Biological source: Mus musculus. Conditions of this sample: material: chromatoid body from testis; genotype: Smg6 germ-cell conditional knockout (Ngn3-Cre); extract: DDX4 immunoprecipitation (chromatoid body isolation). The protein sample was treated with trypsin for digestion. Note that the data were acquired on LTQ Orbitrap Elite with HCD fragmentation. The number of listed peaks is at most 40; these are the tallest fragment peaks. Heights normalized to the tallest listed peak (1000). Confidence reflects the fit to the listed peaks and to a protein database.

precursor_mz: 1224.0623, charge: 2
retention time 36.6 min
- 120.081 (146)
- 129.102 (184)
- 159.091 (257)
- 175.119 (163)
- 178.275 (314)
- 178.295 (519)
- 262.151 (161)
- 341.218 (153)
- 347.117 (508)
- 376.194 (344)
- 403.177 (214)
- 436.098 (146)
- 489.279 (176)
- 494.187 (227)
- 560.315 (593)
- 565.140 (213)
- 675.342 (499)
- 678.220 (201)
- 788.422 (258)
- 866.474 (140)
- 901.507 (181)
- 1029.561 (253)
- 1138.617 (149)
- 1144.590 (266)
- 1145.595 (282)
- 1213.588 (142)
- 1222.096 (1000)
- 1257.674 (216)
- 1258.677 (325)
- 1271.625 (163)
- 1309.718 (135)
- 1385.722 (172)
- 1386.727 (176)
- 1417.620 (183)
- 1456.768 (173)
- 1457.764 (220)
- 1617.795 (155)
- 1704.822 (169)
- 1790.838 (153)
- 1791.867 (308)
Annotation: 560.315: y5, 347.117: b2, 675.342: y6, 376.194: y3, 1258.677: y11 isotope, 1145.595: y10 isotope, 1144.590: y10, 788.422: y7, 159.091: immonium W, 1029.561: y9, 494.187: b3, 1457.764: y13 isotope, 1257.674: y11, 901.507: y8, 1386.727: y12 isotope, 489.279: y4, 1456.768: y13, 1385.722: y12, 175.119: y1, 262.151: y2, 1790.838: y16, 120.081: immonium F
Proposed sequence: WC(+57.02)FYSSC(+57.02)AQLDQLIDALNSR
How sure: very strong
Mods: carbamidomethylation on C2 and carbamidomethylation on C7
Theoretical neutral mass: 2446.1046 Da
Mass error: +2.2 ppm
Bonds covered: 16 of 19
Stretches of unproven order: W1-C2, S5-C7